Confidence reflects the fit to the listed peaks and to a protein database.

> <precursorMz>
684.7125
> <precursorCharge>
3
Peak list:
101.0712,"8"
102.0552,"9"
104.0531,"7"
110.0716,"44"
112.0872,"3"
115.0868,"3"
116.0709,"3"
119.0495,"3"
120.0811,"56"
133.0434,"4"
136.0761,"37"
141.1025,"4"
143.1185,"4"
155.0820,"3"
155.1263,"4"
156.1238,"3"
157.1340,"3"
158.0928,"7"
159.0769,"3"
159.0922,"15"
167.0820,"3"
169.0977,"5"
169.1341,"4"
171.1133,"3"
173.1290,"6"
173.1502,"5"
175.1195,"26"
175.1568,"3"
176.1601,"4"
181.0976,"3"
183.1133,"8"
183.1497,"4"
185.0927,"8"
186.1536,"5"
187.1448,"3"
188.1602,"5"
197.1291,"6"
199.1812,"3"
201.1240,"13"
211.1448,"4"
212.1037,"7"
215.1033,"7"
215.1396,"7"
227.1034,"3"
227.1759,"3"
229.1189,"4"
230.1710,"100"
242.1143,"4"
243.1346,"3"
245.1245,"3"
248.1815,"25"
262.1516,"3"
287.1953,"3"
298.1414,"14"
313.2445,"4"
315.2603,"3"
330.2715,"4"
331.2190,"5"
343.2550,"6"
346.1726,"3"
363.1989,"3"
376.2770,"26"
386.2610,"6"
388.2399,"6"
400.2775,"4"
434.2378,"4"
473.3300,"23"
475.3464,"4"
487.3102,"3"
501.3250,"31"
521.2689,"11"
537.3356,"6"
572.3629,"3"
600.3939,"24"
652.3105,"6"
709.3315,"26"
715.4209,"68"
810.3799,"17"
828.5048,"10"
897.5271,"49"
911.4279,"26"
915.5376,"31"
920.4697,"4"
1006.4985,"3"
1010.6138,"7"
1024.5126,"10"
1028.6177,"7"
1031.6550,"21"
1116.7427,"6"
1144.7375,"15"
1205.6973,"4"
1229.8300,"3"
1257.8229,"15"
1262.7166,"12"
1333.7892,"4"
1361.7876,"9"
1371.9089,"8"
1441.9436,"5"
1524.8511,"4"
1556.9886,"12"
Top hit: [TMT6plex]-TGIVDISILTTGMSATSR (99%)
Molecular formula: C84[13C]4H155N22[15N]O30S | Calculated monoisotopic mass: 2051.1135 Da | Mass error: +1.0 ppm | Backbone bonds with an ion: 17 of 17 | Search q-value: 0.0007 | Observed mass: 2051.116 Da | Order not fixed by the main ion series: none
Fragment matches: 175.1195 (y1) | 262.1516 (y2) | 363.1989 (y3) | 434.2378 (y4) | 521.2689 (y5) | 652.3105 (y6) | 709.3315 (y7) | 810.3799 (y8) | 911.4279 (y9) | 1024.5126 (y10) | 331.2190 (b1) | 388.2399 (b2) | 501.3250 (b3) | 600.3939 (b4) | 715.4209 (b5) | 828.5048 (b6) | 915.5376 (b7) | 1028.6177 (b8) | 158.0928 (y1-NH3) | 245.1245 (y2-NH3) | 346.1726 (y3-NH3) | 1006.4985 (y10-H2O) | 897.5271 (b7-H2O) | 1010.6138 (b8-H2O) | 473.3300 (a3) | 104.0531 (immonium M) | 112.0872 (immonium R-NH3) | 230.1710 (intact tag)

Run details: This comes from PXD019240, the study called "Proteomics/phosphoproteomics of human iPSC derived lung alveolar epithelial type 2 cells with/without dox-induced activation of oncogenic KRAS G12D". Sample organism: Homo sapiens. Sample conditions: strain: iPSC line with NKX2-1 GFP and SFTPC tdTomato reporters; material: iPSC-derived alveolar epithelial type 2 cells; genotype: doxycycline-inducible KRAS G12D in AAVS1; extract: whole proteome; tmt mix: doxycycline vs vehicle. Peptides were produced with trypsin as the protease. Analysis was carried out on Q Exactive HF-X. Note that fragments of known charge are reported as if singly charged.